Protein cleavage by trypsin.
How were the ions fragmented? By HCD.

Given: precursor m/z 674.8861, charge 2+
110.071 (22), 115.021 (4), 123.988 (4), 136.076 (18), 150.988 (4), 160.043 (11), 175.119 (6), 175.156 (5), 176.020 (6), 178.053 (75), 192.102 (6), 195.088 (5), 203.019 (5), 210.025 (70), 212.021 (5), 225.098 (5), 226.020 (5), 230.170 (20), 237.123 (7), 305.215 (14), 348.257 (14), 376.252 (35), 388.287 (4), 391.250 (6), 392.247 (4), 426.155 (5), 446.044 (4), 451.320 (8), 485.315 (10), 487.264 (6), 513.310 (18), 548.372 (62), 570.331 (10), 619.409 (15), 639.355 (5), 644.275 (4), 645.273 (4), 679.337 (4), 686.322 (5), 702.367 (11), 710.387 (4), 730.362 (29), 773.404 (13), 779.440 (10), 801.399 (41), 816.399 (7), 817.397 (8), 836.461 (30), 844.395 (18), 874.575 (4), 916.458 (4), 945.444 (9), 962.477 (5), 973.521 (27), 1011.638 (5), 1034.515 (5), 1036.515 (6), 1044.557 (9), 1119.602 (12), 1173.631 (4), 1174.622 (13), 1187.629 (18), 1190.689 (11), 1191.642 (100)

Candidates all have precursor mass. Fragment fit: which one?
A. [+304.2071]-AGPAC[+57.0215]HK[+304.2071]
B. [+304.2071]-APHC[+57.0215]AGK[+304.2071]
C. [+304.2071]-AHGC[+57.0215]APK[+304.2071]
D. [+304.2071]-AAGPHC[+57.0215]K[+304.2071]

C
Matched ions (b and y): 4 for A, 4 for B, 12 for C and 4 for D.

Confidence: secure, 99%
Assignments:
- 548.372: y2
- 801.399: b5
- 376.252: b1
- 836.461: y5
- 730.362: b4
- 973.521: y6
- 110.071: H immonium
- 513.310: b2
- 619.409: y3
- 305.215: cleaved tag
- 348.257: a1
- 773.404: a5
- 702.367: a4
- 570.331: b3
- 779.440: y4
- 485.315: a2
- 451.320: y1
- 487.264: y6^2
- 426.155: internal-HGC[+57.0215]A